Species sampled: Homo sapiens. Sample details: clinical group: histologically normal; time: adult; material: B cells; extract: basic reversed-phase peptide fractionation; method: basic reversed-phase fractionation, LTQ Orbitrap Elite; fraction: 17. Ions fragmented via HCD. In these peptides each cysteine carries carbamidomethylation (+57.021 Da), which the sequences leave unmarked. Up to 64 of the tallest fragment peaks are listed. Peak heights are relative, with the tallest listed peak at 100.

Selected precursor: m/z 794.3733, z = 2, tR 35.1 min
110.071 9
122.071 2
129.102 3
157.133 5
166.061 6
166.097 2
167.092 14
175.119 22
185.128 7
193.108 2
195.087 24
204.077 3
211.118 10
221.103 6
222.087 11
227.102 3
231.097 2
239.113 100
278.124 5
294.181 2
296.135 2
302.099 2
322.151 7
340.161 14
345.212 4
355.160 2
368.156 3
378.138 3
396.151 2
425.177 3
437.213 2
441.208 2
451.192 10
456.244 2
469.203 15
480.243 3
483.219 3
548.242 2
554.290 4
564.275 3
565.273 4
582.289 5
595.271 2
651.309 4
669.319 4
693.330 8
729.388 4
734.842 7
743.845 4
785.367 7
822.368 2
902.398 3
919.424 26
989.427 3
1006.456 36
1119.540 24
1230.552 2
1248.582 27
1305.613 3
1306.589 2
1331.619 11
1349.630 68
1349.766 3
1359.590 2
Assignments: 110.071 is imm. H, 175.119 is y1, 211.118 is a2, 221.103 is b2-H2O, 227.102 is int(PE), 231.097 is int(TE), 239.113 is b2, 322.151 is b3-H2O, 340.161 is b3, 355.160 is int(PEQ), 368.156 is int(HTE), 437.213 is y3, 441.208 is a4, 451.192 is b4-H2O, 469.203 is b4, 483.219 is int(PEQQ), 548.242 is y4-NH3, 554.290 is a5, 564.275 is b5-H2O, 565.273 is y4, 582.289 is b5, 651.309 is b6-H2O, 669.319 is b6, 693.330 is y5, 734.842 is y12-H2O(2+), 743.845 is y12(2+), 785.367 is parent-H2O(2+), 822.368 is y6, 902.398 is y7-NH3, 919.424 is y7, 989.427 is y8-NH3, 1006.456 is y8, 1119.540 is y9, 1248.582 is y10, 1331.619 is y11-H2O, 1349.630 is y11
Likeliest peptide: THTEISPEQQFDR
Probability: 99%
Modifications: none
Molecular formula: C67H102N20O25
Calculated mass: 1586.7325 Da
Precursor error: -0.3 ppm
Intensity explained: 78%
Observed mass: 1586.732 Da
Stretches of unproven order: F11-D12